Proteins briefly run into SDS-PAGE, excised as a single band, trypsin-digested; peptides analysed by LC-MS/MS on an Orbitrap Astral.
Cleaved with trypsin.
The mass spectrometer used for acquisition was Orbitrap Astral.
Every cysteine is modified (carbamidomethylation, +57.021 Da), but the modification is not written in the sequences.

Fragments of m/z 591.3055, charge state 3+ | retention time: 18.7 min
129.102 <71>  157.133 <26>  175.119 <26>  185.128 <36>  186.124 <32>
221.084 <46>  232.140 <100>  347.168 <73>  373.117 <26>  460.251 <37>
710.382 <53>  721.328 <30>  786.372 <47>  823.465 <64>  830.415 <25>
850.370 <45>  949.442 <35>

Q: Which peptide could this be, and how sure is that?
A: IAGKPENIVENM[+15.9949]IN[+0.9840]GR, probability 99%

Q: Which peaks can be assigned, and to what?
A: 175.119 [y1] | 232.140 [y2] | 347.168 [y3] | 460.251 [y4] | 721.328 [y6] | 850.370 [y7] | 949.442 [y8] | 185.128 [b2] | 710.382 [b7] | 823.465 [b8] | 786.372 [y7-CH4SO] | 157.133 [a2] | 186.124 [internal GK]

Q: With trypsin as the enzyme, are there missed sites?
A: No missed sites.

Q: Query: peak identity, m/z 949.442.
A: m/z: 949.442 | Ion: y8 | Description: the last 8 residues (VENMINGR), charge 1+

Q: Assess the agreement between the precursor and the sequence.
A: The calculated value is m/z 591.3051, and the resulting error is +0.7 ppm.